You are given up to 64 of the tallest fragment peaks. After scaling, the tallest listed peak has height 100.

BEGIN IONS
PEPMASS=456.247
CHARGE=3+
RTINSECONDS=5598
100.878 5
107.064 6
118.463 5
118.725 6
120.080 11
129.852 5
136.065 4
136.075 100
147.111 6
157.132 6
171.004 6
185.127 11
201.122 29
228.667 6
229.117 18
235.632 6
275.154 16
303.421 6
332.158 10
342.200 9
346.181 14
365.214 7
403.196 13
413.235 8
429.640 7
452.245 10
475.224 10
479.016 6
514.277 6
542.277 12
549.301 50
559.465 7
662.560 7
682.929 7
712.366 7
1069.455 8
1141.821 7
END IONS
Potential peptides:
  DLLAELYPSFAK (confident)
Modifications: none; Monoisotopic mass: 1365.7180 Da; Bonds covered: 9 of 11; Protein match: Photosystem I P700 chlorophyll a apoprotein A1 (psaA, P06406); Location: 245-256; Neutral mass: 1365.719 Da
Annotated peaks: 120.08: imm(F), 136.08: imm(Y), 147.11: y1+, 157.13: LA-CO internal, 185.13: LA internal, 201.12: a2+, 229.12: b2+, 275.15: y5++, 332.16: PSF internal, 342.20: b3+, 365.21: y3+, 403.20: PSFA internal, 413.24: b4+, 452.25: y4+, 542.28: b5+, 549.30: y5+, 712.37: y6+

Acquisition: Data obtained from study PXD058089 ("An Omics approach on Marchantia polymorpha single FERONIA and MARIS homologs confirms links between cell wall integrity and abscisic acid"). Species sampled: Marchantia polymorpha. Sample conditions: run type: fraction series; material: thallus with rhizoids; pooled conditions: Tak-1, Tak-2, Mpfer-1, Mpmri-1; extract: strong cation exchange fractionation; fraction: SCX fraction 6. The peptides come from proteins digested with trypsin. The peptide ions were fragmented by HCD; the mass spectrometer was Q Exactive Plus.